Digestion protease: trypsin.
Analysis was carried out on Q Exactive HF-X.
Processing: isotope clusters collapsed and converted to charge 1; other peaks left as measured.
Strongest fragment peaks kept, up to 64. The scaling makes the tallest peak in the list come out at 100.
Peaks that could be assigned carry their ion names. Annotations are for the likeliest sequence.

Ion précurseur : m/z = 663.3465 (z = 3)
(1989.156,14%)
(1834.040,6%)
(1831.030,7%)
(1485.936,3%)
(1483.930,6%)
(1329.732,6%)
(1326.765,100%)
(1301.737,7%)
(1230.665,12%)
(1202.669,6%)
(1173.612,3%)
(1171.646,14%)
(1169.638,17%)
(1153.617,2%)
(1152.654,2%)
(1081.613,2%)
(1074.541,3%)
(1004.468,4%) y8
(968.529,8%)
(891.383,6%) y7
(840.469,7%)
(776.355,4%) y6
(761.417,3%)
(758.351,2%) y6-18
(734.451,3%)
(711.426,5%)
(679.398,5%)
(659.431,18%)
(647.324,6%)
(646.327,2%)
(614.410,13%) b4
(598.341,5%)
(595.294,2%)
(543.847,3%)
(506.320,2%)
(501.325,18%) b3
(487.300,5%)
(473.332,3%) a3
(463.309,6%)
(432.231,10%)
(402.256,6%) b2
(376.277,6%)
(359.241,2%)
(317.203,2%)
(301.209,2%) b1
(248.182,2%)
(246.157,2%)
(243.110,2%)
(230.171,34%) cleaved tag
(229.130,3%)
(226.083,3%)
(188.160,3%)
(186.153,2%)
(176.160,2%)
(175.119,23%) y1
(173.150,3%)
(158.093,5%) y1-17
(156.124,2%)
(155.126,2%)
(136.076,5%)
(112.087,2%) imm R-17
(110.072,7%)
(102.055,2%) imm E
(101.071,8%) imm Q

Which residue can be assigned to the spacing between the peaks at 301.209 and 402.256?
With a residue mass of 101.048, threonine (T) matches the gap of 101.047.

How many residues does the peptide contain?
Number of residues: 15.

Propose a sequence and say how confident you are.
[TMT6plex]-ATVLQNQLDESQQER [confident]

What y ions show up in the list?
y1, y6, y7 and y8.